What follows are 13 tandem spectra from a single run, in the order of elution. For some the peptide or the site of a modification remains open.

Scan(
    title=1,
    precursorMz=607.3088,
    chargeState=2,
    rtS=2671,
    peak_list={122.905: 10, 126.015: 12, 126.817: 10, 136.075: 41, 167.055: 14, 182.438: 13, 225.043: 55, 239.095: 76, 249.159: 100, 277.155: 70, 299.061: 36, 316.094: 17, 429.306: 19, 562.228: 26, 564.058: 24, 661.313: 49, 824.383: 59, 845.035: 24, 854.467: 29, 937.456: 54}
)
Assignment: IYLYVDADNK
Confidence: highly likely
Ions assigned: 249.16 (a2), 277.16 (b2), 824.38 (y7), 937.46 (y8), 661.31 (y6), 136.08 (imm(Y))

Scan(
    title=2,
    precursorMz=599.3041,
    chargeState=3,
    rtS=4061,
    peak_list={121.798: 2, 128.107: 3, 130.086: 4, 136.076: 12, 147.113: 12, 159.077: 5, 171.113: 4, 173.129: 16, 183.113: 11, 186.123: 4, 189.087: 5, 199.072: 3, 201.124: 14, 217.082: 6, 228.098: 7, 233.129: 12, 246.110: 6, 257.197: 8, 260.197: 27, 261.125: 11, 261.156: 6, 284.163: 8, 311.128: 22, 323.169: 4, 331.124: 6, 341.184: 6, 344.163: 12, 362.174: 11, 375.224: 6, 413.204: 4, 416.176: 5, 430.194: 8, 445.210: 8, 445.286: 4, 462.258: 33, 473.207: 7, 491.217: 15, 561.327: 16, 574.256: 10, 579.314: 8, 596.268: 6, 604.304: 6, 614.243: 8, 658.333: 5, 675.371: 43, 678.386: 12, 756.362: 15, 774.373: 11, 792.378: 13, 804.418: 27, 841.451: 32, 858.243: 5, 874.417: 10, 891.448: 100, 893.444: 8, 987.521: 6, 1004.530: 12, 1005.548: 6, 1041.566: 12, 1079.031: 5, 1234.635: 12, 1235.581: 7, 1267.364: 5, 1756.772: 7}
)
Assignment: VTTPYTEISENVSDIK
Confidence: almost certain
Ions assigned: 891.45 (y8), 675.37 (y6), 462.26 (y4), 804.42 (y7), 260.20 (y2), 173.13 (a2), 561.33 (y5), 491.22 (int PYTE), 201.12 (b2), 792.38 (b7), 1234.64 (y11), 233.13 (int PY-CO), 136.08 (imm(Y)), 1004.53 (y9), 147.11 (y1), 344.16 (int TPY-H2O), 183.11 (b2-H2O), 774.37 (b7-H2O), 261.13 (int PY), 362.17 (int TPY), 874.42 (y8-NH3), 284.16 (b3-H2O), 430.19 (int SENV), 1235.58 (b11), 375.22 (y3), 217.08 (int SE), 331.12 (int SEN), 604.30 (int PYTEI), 189.09 (int SE-CO), 416.18 (int NVSD), 130.09 (y1-NH3), 199.07 (int SE-H2O)

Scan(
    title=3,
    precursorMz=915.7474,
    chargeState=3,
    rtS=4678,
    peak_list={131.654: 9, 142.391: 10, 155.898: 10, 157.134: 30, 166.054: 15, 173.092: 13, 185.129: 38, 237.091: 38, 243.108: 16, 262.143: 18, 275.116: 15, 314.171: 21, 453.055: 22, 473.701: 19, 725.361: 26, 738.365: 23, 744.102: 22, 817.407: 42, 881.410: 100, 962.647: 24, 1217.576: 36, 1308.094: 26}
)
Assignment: AIEIAGNAGDDVSEDM[+15.9949]FIGM[+15.9949]QTSVDK
Confidence: about even
Ions assigned: 881.41 (y8), 817.41 (y8-CH4SO), 185.13 (b2), 157.13 (a2), 314.17 (b3), 262.14 (y2), 243.11 (int AGN)

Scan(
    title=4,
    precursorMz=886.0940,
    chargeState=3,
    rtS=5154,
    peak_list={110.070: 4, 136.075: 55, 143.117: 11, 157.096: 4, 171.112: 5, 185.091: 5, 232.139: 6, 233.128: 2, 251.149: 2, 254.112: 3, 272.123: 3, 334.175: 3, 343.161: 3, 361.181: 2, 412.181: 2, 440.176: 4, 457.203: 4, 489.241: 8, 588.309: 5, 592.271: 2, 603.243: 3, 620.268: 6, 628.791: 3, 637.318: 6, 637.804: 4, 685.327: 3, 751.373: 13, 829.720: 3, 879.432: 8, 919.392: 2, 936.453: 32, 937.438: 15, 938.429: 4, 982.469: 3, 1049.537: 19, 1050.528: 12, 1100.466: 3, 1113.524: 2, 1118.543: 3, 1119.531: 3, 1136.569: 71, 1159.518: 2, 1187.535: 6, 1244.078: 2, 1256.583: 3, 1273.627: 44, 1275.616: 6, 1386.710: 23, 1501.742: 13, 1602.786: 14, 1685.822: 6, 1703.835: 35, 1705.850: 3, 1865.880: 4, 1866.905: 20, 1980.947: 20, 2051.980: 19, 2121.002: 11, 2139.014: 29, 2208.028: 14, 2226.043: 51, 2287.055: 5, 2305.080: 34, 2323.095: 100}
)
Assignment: GIYPSSANYTTDLHSLGQYVQEGR
Confidence: almost certain
Ions assigned: 2323.10 (y21), 1136.57 (y10), 136.08 (imm(Y)), 2226.04 (y20), 1273.63 (y11), 1703.84 (y15), 2305.08 (y21-H2O), 936.45 (y8), 2139.01 (y19), 1386.71 (y12), 1980.95 (y17), 1866.91 (y16), 2051.98 (y18), 1049.54 (y9), 2208.03 (y20-H2O), 1602.79 (y14), 751.37 (y6), 1501.74 (y13), 143.12 (a2), 2121.00 (y19-H2O), 879.43 (y7), 489.24 (y4), 232.14 (y2), 620.27 (int PSSANY), 637.32 (y11^2), 1685.82 (y15-H2O), 185.09 (int PS), 171.11 (b2), 588.31 (y5), 457.20 (int PSSAN), 110.07 (imm(H)), 157.10 (int PS-CO), 254.11 (int PSS-H2O), 334.18 (b3), 272.12 (int PSS), 343.16 (int PSSA), 982.47 (y17-NH3^2), 361.18 (y3), 1113.52 (y20^2), 251.15 (int LH)

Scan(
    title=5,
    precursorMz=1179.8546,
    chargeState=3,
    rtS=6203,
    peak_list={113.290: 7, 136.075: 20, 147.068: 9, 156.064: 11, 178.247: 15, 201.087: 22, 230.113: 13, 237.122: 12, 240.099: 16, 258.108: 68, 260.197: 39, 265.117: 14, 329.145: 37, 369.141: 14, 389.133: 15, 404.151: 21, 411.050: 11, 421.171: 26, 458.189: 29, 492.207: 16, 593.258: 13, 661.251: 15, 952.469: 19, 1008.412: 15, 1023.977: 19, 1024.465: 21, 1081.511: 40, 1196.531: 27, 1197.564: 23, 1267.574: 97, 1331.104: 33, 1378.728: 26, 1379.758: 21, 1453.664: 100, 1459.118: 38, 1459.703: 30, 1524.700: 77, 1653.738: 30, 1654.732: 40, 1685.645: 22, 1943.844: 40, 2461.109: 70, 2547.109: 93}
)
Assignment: AEQEYADALSGEDITYQEAWADEEYREDLK
Confidence: highly likely
Ions assigned: 1453.66 (y11), 1267.57 (y10), 2547.11 (y21), 1524.70 (y12), 258.11 (int EQ), 1081.51 (y8), 1654.73 (y13 M+1), 260.20 (y2), 329.15 (b3), 1653.74 (y13), 458.19 (b4), 1196.53 (y9), 421.17 (int QEY), 201.09 (b2), 136.08 (imm(Y)), 952.47 (y7), 492.21 (int QEYA), 240.10 (int EQ-H2O), 389.13 (int SGED), 265.12 (int TY), 230.11 (int EQ-CO), 237.12 (int TY-CO)

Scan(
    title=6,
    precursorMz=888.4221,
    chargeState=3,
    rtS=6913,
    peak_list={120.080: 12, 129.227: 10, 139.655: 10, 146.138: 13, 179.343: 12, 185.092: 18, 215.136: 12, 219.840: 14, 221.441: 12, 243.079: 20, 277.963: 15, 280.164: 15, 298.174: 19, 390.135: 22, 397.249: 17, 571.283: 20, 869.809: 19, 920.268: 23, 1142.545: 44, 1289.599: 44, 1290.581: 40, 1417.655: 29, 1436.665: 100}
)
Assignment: EMEIEQAPSLVFFSEDVHEEGLK
Confidence: about even
Ions assigned: 1436.67 (y12), 1142.55 (y10), 1289.60 (y11), 390.14 (b3), 243.08 (b2-H2O), 298.17 (int PSL), 185.09 (int PS), 280.16 (int PSL-H2O), 120.08 (imm(F))

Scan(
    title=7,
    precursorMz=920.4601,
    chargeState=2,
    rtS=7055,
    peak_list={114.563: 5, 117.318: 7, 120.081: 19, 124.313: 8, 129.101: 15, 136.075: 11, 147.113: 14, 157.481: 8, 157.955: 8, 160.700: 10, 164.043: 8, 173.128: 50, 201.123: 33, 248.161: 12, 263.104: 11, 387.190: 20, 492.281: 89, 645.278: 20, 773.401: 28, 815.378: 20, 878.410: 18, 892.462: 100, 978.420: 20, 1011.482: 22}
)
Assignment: SLADFASLC[+57.0215]FHVPFTK
Confidence: highly likely
Ions assigned: 492.28 (y4), 173.13 (a2), 201.12 (b2), 387.19 (b4), 120.08 (imm(F)), 129.10 (y1-H2O), 147.11 (y1), 248.16 (y2), 263.10 (int DF)

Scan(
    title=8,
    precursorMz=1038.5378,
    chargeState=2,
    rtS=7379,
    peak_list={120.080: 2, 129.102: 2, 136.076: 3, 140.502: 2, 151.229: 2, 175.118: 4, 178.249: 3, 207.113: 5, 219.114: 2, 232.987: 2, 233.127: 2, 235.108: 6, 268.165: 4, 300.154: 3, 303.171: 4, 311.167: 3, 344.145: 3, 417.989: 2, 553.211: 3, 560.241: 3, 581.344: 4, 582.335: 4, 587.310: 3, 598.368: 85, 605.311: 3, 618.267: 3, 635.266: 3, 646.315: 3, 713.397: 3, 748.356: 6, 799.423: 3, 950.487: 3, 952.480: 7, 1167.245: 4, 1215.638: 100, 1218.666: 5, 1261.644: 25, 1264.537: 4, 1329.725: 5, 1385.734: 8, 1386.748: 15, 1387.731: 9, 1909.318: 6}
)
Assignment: AYLDDLGIPYIEDPNLVR
Confidence: highly likely
Ions assigned: 1215.64 (y10), 598.37 (y5), 1385.73 (y12), 235.11 (b2), 748.36 (b7), 207.11 (a2), 175.12 (y1), 268.17 (int GIP), 581.34 (y5-NH3), 344.15 (int LDD), 713.40 (y6), 560.24 (b5-H2O), 136.08 (imm(Y))

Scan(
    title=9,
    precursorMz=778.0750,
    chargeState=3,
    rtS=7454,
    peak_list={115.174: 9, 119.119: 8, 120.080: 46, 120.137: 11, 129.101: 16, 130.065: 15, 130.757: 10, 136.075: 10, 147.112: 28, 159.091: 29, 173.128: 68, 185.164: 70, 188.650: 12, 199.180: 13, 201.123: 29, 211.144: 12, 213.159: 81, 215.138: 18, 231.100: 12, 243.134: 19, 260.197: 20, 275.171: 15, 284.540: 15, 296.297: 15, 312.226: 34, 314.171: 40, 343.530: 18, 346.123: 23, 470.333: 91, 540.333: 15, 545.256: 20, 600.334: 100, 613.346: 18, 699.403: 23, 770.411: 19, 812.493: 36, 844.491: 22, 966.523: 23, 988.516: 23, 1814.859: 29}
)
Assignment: LEAIIDGEFQFDAAIVPGVAEK
Confidence: highly likely
Ions assigned: 600.33 (y6), 120.08 (imm(F)), 314.17 (b3), 812.49 (y8), 147.11 (y1), 699.40 (y7), 243.13 (b2), 215.14 (a2), 129.10 (y1-H2O), 540.33 (b5)

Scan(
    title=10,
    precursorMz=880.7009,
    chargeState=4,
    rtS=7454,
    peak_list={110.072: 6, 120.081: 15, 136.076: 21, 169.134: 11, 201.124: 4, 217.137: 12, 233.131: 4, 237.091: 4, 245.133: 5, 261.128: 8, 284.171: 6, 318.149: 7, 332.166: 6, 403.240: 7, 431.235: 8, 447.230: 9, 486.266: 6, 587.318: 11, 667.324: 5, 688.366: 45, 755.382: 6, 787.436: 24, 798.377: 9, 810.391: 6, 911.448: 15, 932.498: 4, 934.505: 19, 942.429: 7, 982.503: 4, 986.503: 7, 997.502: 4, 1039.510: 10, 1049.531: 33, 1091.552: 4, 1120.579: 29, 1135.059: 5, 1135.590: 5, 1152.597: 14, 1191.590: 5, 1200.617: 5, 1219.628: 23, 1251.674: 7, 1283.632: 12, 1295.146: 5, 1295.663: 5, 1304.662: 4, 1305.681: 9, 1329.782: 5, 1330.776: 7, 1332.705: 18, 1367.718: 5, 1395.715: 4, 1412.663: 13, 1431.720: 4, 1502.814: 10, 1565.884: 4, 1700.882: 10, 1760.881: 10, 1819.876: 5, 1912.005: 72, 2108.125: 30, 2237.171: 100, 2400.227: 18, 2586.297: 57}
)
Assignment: LMVDMAHIAGLVAAGLHPNPVEYADFVTTTTHK
Confidence: almost certain
Ions assigned: 2237.17 (b22), 1912.01 (b19), 2586.30 (b25), 688.37 (y6), 1049.53 (y9), 2108.13 (b21), 1120.58 (y10), 787.44 (y7), 136.08 (imm(Y)), 934.51 (y8), 2400.23 (b23), 911.45 (b8), 120.08 (imm(F)), 1152.60 (b11), 1412.66 (y12), 1283.63 (y11), 217.14 (a2), 587.32 (y5), 1039.51 (b10), 798.38 (b7), 447.23 (b8-H2O^2), 1251.67 (b12), 110.07 (imm(H)), 284.17 (y2), 486.27 (y4), 245.13 (b2), 1200.62 (b23^2), 1135.06 (y21^2), 1819.88 (y16), 201.12 (int VT)

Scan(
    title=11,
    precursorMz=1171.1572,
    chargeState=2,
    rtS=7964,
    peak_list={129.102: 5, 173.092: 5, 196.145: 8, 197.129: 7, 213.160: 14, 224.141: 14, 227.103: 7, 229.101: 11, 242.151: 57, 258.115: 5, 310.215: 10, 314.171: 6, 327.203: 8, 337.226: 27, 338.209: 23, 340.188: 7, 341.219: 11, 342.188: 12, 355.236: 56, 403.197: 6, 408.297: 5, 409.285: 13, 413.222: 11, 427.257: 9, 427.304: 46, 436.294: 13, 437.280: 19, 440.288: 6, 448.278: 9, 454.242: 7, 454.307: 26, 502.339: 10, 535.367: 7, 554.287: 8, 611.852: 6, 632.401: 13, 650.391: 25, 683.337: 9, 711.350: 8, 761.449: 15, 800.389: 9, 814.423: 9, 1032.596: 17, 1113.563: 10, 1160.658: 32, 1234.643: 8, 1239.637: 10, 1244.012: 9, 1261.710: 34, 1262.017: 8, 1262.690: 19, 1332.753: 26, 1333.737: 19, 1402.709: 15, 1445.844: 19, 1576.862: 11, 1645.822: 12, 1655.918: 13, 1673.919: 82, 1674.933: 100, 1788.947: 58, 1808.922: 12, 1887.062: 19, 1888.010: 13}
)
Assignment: QIIVVDPMLATGASAIEAITSLK
Confidence: almost certain
Ions assigned: 1674.93 (y17 M+1), 1673.92 (y17), 1788.95 (y18), 242.15 (b2), 355.24 (b3), 1261.71 (y13), 1160.66 (y12), 337.23 (b3-H2O), 1332.75 (y14), 454.31 (b4), 650.39 (b6-H2O), 338.21 (b3-NH3), 437.28 (b4-NH3), 1445.84 (y15), 1032.60 (y10), 761.45 (y7), 224.14 (b2-H2O), 213.16 (int IV), 632.40 (y6), 436.29 (b4-H2O), 1655.92 (y17-H2O), 1888.01 (y19), 342.19 (int PML), 1576.86 (y16), 413.22 (int PMLA), 229.10 (int PM), 448.28 (y4), 427.26 (int IVVD), 535.37 (b5-H2O), 314.17 (int VVD), 173.09 (int AT), 129.10 (y1-H2O)

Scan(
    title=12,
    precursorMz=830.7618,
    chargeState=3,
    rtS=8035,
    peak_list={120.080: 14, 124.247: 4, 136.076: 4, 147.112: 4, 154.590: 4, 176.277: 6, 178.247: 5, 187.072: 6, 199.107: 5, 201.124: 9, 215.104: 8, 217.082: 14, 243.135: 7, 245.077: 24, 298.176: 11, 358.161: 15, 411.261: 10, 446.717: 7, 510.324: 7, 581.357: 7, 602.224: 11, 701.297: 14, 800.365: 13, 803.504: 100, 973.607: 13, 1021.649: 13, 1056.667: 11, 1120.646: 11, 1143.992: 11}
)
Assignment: DELEDVVVENEVM[+15.9949]GIPSLLVFK
Confidence: highly likely
Ions assigned: 803.50 (y7), 245.08 (b2), 358.16 (b3), 701.30 (b6), 217.08 (a2), 120.08 (imm(F)), 800.37 (b7), 973.61 (y9), 1120.65 (y10), 602.22 (b5), 298.18 (int IPS), 411.26 (int IPSL), 201.12 (int SL), 215.10 (int DV), 243.14 (int EL), 147.11 (y1)

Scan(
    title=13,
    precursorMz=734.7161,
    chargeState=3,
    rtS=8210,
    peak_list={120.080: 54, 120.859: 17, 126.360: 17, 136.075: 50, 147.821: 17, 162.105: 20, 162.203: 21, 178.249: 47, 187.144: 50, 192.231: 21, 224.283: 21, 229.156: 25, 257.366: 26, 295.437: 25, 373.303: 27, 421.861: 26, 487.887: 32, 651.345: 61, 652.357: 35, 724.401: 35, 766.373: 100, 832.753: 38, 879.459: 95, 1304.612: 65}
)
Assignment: TILENTLIYDFLDTVEFR
Confidence: about even
Ions assigned: 766.37 (y6), 879.46 (y7), 1304.61 (y10), 651.35 (y5), 120.08 (imm(F)), 136.08 (imm(Y)), 187.14 (a2)

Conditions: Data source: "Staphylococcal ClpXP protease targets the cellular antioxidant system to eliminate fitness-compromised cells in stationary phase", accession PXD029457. The biological source of the sample is Staphylococcus aureus. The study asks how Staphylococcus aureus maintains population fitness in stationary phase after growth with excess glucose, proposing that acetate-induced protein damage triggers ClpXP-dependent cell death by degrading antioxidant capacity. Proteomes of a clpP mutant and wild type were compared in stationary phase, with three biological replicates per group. Proteins were subjected to digestion with trypsin. Instrument used: Orbitrap Fusion Lumos.